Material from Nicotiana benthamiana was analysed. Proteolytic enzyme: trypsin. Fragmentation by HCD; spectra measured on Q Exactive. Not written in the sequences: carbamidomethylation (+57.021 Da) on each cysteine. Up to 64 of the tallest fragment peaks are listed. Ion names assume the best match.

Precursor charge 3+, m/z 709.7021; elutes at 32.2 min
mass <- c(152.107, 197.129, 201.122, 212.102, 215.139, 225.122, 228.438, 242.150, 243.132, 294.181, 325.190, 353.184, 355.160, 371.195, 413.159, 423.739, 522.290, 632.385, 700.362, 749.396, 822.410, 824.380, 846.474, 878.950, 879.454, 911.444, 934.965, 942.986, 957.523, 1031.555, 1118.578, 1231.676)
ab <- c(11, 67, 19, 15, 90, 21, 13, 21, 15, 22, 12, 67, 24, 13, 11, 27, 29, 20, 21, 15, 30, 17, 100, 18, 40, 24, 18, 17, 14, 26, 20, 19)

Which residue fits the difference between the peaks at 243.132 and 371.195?
The interval measures 128.063 and matches glutamine (Q), residue mass 128.059.

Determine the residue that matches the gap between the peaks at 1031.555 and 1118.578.
The match is serine (S): gap 87.023, residue mass 87.032.

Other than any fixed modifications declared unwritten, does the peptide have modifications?
Yes. Mods: oxidation on M5.

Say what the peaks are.
int LS	201.122
int PN	212.102
a2+	215.139
b2-H2O+	225.122
int IQ	242.150
b2+	243.132
y2+	294.181
b3-H2O+	353.184
b3+	371.195
int M[Oxidation]QH	413.159
y7++	423.739
y4+	522.290
int PNIVEF	700.362
y14++	822.410
y7+	846.474
y15++	878.950
y16++	942.986
y8-NH3+	957.523
y9+	1031.555
y10+	1118.578
y11+	1231.676

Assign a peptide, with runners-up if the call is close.
EIQIM[Oxidation]QHLSGQPNIVEFK
Assignment confidence: secure

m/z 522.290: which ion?
The ion observed at m/z 522.290 is y4+. It represents the last 4 residues (VEFK), charge 1+.